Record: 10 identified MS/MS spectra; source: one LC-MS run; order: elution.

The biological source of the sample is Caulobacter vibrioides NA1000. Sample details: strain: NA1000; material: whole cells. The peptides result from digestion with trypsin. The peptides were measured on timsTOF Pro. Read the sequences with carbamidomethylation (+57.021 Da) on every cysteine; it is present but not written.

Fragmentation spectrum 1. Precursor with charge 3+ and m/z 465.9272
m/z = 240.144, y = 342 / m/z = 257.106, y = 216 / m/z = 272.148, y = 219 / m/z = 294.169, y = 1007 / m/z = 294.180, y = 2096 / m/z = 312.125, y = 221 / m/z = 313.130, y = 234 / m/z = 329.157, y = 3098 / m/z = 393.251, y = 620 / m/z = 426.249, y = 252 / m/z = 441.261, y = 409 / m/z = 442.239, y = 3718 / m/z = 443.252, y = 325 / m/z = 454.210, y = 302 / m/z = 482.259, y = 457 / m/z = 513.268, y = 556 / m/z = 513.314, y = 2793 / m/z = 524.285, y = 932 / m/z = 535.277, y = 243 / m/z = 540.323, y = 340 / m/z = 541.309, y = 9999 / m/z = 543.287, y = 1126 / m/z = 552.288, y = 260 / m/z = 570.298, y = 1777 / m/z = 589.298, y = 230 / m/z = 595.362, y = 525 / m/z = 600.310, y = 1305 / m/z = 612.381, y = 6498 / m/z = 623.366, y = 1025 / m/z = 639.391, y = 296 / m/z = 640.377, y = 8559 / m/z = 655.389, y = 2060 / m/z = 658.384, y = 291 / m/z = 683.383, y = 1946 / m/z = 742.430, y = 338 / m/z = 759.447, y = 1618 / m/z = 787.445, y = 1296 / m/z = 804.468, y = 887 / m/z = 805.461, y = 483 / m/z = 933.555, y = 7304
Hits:
1) RGEVAGLLGPNGAGK (90%)
Elemental formula: C59H102N20O19 | Monoisotopic mass: 1394.7630 Da | Error: -2.3 ppm | Residues whose order the peaks leave open: R1-V4, A5-G6, P10-K15
Ions assigned: 543.287 -> y6, 272.148 -> y6(2+), 600.310 -> y7, 442.239 -> b4, 570.298 -> b6, 683.383 -> b7, 552.288 -> b6-H2O, 524.285 -> b11-NH3(2+), 655.389 -> a7

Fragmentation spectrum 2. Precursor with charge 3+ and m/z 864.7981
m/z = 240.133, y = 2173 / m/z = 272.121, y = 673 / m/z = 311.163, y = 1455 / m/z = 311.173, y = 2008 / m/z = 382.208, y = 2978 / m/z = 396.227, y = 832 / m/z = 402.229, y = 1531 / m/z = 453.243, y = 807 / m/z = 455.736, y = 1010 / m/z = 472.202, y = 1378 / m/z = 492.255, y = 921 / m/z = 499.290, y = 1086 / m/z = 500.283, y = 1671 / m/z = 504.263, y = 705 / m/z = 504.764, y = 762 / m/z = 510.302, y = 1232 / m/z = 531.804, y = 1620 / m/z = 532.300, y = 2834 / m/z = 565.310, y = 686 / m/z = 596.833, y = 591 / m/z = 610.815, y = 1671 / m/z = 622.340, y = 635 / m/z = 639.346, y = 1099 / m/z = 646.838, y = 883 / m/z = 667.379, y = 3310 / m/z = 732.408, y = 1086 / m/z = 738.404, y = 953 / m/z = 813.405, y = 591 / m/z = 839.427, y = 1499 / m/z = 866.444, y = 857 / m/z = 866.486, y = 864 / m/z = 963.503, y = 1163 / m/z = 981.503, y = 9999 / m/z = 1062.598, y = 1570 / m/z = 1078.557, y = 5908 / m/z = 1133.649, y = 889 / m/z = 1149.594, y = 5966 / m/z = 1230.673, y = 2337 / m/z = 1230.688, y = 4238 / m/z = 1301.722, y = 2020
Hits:
1) AAEAEKPAAAAPAAAAPAPVQAPAPSPAK (99%)
Elemental formula: C115H186N32O36 | Monoisotopic mass: 2591.3708 Da | Error: +0.7 ppm | Residues whose order the peaks leave open: A1-E3, A4-E5, K6-A9, P19-V20, Q21-A22, P23-A24, P25-K29
Ions assigned: 499.290 -> y5, 667.379 -> y7, 866.486 -> y9, 1062.598 -> y11, 531.804 -> y11(2+), 1133.649 -> y12, 1230.688 -> y13, 1301.722 -> y14, 272.121 -> b3, 472.202 -> b5, 839.427 -> b9, 455.736 -> b10(2+), 981.503 -> b11, 1078.557 -> b12, 1149.594 -> b13, 610.815 -> b14(2+), 963.503 -> b22(2+), 240.133 -> internal PAA, 311.173 -> internal PAAA, 382.208 -> internal PAAAA, 396.227 -> internal APVQ

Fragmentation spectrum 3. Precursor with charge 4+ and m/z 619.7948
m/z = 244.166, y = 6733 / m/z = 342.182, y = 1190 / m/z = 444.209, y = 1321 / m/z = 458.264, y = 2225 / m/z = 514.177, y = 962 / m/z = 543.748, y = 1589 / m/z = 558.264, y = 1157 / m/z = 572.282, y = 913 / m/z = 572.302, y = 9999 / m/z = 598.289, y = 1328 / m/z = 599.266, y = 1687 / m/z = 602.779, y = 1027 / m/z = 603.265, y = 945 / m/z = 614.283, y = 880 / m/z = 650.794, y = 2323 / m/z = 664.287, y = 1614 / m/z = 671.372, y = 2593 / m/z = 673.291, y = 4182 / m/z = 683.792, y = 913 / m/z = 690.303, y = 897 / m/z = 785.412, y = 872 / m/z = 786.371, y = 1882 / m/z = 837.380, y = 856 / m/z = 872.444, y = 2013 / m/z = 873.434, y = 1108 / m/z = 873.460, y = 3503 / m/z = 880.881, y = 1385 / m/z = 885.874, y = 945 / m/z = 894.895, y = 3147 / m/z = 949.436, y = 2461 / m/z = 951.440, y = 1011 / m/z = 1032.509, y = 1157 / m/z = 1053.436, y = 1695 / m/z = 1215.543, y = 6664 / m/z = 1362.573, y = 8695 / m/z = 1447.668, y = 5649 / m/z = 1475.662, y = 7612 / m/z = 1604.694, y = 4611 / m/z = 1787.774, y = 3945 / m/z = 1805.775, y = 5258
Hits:
1) TREGNDLYHEM(ox)IESNVNVDPK (99%)
Elemental formula: C103H162N30O39S | Monoisotopic mass: 2475.1336 Da | Error: +6.6 ppm | Residues whose order the peaks leave open: T1-N5, V18-D19, P20-K21
Ions assigned: 244.166 -> y2, 458.264 -> y4, 572.302 -> y5, 671.372 -> y6, 785.412 -> y7, 872.444 -> y8, 558.264 -> b5, 673.291 -> b6, 786.371 -> b7, 949.436 -> b8, 543.748 -> b9(2+), 1215.543 -> b10, 1362.573 -> b11, 1475.662 -> b12, 1604.694 -> b13, 1805.775 -> b15, 951.440 -> y16-NH3(2+), 599.266 -> b10-H2O(2+), 837.380 -> b14-H2O(2+), 1787.774 -> b15-H2O, 894.895 -> b15-NH3(2+), 1447.668 -> a12, 444.209 -> internal IESN

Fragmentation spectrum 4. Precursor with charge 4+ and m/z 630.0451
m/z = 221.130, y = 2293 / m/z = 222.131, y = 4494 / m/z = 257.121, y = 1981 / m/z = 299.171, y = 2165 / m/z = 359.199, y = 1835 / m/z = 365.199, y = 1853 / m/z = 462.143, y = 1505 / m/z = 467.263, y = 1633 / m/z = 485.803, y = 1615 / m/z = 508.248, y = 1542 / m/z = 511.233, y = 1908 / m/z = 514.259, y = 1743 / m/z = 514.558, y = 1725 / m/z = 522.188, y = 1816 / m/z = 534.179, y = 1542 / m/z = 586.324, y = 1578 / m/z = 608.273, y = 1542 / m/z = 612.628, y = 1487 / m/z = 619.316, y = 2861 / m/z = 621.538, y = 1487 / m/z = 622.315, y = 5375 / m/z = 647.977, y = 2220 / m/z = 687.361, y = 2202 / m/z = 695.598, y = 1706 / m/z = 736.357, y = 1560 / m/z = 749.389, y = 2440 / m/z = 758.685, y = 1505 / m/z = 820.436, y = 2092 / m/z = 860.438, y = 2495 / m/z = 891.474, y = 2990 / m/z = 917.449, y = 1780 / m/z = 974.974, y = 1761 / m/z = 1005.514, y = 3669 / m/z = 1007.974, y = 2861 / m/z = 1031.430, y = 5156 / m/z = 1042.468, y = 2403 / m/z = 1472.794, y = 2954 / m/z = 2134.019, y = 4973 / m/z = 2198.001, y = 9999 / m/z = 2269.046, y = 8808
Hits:
1) TFAGGADDYM(ox)TKPFHKDEMIAR (90%)
Elemental formula: C110H165N29O35S2 | Monoisotopic mass: 2516.1464 Da | Error: +1.9 ppm | Residues whose order the peaks leave open: T1-F2, A6-M10, T11-K12, P13-D17, E18-R22
Ions assigned: 619.316 -> y5, 622.315 -> y10(2+), 1472.794 -> y12, 1042.468 -> y17(2+), 2198.001 -> y19, 2269.046 -> y20, 221.130 -> a2

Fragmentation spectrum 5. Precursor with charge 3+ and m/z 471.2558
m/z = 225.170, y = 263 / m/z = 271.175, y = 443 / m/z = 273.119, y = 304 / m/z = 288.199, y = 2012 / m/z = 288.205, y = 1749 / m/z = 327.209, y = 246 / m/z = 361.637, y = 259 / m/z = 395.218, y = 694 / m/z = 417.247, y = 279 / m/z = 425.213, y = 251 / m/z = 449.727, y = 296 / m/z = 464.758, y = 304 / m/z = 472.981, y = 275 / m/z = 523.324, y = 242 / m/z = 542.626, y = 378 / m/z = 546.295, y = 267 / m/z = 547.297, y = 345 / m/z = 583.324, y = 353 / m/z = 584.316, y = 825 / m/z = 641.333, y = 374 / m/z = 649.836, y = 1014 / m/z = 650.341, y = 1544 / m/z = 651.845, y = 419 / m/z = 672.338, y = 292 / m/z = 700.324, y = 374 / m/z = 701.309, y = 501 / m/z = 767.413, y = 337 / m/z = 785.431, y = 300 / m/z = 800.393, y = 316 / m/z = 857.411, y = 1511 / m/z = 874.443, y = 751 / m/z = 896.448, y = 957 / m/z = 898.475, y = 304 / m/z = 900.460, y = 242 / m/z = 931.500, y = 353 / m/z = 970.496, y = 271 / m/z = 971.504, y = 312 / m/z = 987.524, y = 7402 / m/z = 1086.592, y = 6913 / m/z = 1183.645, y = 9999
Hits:
1) LDPVIGRDEEIR (99%)
Elemental formula: C60H102N18O21 | Monoisotopic mass: 1410.7467 Da | Error: -0.8 ppm | Residues whose order the peaks leave open: G6-D8, I11-R12
Ions assigned: 288.205 -> y2, 417.247 -> y3, 546.295 -> y4, 874.443 -> y7, 987.524 -> y8, 1086.592 -> y9, 1183.645 -> y10, 395.218 -> y10(3+), 649.836 -> y11(2+), 271.175 -> y2-NH3, 800.393 -> y6-NH3, 857.411 -> y7-NH3, 970.496 -> y8-NH3, 583.324 -> y10-H2O(2+), 641.333 -> y11-NH3(2+), 650.341 -> y11(2+) isotope, 971.504 -> y8-NH3 isotope

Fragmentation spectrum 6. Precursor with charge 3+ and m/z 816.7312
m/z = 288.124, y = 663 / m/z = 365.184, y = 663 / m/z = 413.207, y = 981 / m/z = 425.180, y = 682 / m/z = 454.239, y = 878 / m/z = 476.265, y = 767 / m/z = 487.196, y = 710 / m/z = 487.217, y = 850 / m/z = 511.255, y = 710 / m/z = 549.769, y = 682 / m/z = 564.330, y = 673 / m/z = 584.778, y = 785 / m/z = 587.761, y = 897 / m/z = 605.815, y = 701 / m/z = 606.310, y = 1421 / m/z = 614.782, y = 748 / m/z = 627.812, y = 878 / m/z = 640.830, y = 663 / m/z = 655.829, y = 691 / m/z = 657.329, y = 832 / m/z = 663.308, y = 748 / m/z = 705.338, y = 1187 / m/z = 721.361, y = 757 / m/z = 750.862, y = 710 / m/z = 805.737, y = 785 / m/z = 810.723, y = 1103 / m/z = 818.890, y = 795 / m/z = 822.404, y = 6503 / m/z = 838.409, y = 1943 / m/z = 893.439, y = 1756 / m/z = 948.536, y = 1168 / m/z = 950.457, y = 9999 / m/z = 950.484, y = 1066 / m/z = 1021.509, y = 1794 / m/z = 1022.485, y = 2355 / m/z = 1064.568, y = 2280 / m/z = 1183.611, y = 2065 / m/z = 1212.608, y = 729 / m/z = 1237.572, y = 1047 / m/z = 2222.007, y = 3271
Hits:
1) LISGEHVGSLAM(ox)SEAGAGSDVVSMK (90%)
Elemental formula: C101H170N28O38S2 | Monoisotopic mass: 2447.1672 Da | Error: +1.9 ppm | Residues whose order the peaks leave open: S3-A11, S13-E14, G18-V22, S23-K25
Ions assigned: 365.184 -> y3, 822.404 -> y8, 893.439 -> y9, 950.457 -> y10, 1021.509 -> y11, 511.255 -> y11(2+), 1237.572 -> y13, 2222.007 -> y23, 1064.568 -> b11, 606.310 -> b12(2+), 640.830 -> b13-H2O(2+), 705.338 -> b14-H2O(2+), 810.723 -> parent-H2O(3+)

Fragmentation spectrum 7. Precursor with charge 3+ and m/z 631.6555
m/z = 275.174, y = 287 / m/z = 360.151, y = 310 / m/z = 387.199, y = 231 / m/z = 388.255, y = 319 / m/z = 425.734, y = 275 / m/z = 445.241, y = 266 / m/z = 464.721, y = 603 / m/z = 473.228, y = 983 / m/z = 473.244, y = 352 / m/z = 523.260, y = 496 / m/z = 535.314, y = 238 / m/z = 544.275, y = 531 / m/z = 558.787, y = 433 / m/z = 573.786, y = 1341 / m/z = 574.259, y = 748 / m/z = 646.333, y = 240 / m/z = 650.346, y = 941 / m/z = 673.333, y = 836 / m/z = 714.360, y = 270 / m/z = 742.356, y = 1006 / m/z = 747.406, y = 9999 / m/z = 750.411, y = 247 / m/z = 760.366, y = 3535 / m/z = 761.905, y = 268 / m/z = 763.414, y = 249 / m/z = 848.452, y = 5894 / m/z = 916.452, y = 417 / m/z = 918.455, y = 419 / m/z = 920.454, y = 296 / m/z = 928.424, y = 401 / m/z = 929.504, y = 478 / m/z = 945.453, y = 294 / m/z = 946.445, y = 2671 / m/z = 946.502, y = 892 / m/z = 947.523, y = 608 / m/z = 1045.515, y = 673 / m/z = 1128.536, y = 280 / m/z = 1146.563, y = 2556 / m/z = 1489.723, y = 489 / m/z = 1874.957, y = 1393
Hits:
1) KACVDVSWVTPDFLAGK (99%)
Elemental formula: C86H133N21O25S | Monoisotopic mass: 1891.9502 Da | Error: -2.9 ppm | Residues whose order the peaks leave open: K1-D5, D12-F13, A15-K17
Ions assigned: 275.174 -> y3, 388.255 -> y4, 650.346 -> y6, 747.406 -> y7, 848.452 -> y8, 947.523 -> y9, 574.259 -> b5, 673.333 -> b6, 760.366 -> b7, 946.445 -> b8, 1045.515 -> b9, 523.260 -> b9(2+), 1146.563 -> b10, 573.786 -> b10(2+), 929.504 -> y9-H2O, 558.787 -> y10-NH3(2+), 742.356 -> b7-H2O, 928.424 -> b8-H2O, 464.721 -> b8-H2O(2+), 1128.536 -> b10-H2O, 918.455 -> a8, 544.275 -> internal PDFLA

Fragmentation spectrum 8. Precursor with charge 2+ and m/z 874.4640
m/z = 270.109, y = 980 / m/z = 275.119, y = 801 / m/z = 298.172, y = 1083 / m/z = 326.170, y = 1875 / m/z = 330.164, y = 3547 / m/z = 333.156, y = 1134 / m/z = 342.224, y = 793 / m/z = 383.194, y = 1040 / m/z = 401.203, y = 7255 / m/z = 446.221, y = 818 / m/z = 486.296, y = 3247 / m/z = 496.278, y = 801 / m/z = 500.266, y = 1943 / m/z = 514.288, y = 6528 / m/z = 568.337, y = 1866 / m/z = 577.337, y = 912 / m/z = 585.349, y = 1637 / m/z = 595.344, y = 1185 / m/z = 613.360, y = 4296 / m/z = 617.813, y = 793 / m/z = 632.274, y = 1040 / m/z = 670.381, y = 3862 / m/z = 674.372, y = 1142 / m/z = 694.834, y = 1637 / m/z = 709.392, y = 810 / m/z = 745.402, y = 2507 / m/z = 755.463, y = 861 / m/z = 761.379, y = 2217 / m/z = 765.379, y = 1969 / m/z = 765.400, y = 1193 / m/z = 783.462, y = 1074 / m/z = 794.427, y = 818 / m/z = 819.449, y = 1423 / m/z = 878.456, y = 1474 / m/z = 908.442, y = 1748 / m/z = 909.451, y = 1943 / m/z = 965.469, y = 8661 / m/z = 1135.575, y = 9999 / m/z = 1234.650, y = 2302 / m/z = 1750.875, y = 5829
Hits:
1) ASEILVGLGFTQEDLR (90%)
Elemental formula: C77H126N20O26 | Monoisotopic mass: 1746.9152 Da | Error: -1.0 ppm | Residues whose order the peaks leave open: A1-I4, T11-R16
Ions assigned: 761.379 -> y6, 908.442 -> y7, 965.469 -> y8, 1135.575 -> y10, 1234.650 -> y11, 617.813 -> y11(2+), 674.372 -> y12(2+), 401.203 -> b4, 514.288 -> b5, 613.360 -> b6, 670.381 -> b7, 783.462 -> b8, 270.109 -> b3-H2O, 383.194 -> b4-H2O, 496.278 -> b5-H2O, 595.344 -> b6-H2O, 486.296 -> a5, 755.463 -> a8, 330.164 -> internal SEI, 909.451 -> y7 isotope

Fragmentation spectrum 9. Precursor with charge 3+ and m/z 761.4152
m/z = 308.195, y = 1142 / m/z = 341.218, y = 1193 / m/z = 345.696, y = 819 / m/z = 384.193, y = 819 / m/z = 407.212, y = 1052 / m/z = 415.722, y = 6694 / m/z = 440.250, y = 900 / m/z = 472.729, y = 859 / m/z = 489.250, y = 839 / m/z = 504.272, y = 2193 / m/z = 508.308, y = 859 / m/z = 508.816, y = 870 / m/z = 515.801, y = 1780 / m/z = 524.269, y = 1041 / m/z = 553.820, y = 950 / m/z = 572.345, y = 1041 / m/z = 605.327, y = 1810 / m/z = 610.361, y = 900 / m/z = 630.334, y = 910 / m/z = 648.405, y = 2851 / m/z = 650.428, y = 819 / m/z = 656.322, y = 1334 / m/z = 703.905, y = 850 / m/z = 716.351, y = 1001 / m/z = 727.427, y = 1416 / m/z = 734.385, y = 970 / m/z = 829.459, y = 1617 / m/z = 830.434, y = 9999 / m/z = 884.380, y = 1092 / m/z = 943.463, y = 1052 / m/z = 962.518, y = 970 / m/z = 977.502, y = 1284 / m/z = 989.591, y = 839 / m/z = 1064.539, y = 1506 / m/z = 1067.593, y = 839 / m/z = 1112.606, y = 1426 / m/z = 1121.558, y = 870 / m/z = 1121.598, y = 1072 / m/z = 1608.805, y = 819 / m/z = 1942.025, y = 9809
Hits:
1) LNLPPLPTTTIGSFPQTTEVR (90%)
Elemental formula: C103H168N26O32 | Monoisotopic mass: 2281.2318 Da | Error: -3.5 ppm | Residues whose order the peaks leave open: L1-L3, P4-L6, P7-I11, P15-Q16, T18-R21
Ions assigned: 504.272 -> y4, 605.327 -> y5, 830.434 -> y7, 415.722 -> y7(2+), 977.502 -> y8, 489.250 -> y8(2+), 1064.539 -> y9, 1121.558 -> y10, 1942.025 -> y18, 341.218 -> b3, 648.405 -> b6, 716.351 -> y6-NH3, 407.212 -> y7-NH3(2+), 962.518 -> y18-H2O(2+), 308.195 -> internal LPP, 656.322 -> internal PQTTEV

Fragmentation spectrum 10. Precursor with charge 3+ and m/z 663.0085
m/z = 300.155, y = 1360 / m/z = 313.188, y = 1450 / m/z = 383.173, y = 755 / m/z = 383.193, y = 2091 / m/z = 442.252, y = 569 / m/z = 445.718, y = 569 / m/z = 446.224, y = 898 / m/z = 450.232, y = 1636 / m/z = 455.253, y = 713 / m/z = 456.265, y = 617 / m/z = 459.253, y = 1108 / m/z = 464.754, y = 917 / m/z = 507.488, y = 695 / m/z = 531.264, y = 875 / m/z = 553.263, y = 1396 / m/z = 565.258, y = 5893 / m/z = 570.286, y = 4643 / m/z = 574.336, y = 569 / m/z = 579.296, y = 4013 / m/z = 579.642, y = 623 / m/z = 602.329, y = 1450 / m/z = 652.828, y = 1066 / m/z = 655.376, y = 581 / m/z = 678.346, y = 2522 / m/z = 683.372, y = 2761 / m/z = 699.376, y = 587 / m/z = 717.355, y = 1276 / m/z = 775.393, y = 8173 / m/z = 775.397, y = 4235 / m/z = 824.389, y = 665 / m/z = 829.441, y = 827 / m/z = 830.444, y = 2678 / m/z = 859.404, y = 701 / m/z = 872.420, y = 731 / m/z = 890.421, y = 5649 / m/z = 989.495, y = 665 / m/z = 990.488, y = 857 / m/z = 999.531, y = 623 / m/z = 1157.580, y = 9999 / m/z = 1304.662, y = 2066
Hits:
1) DIAAQAIFPAVDPLDSTSR (99%)
Elemental formula: C87H139N23O30 | Monoisotopic mass: 1986.0058 Da | Error: -1.1 ppm | Residues whose order the peaks leave open: D1-A3, A4-A6, P9-A10, S16-R19
Ions assigned: 450.232 -> y4, 565.258 -> y5, 678.346 -> y6, 775.393 -> y7, 890.421 -> y8, 445.718 -> y8(2+), 989.495 -> y9, 1157.580 -> y11, 579.296 -> y11(2+), 1304.662 -> y12, 652.828 -> y12(2+), 300.155 -> b3, 570.286 -> b6, 683.372 -> b7, 830.444 -> b8, 872.420 -> y8-H2O, 553.263 -> b6-NH3, 655.376 -> a7, 313.188 -> internal QAI, 383.193 -> internal PAVD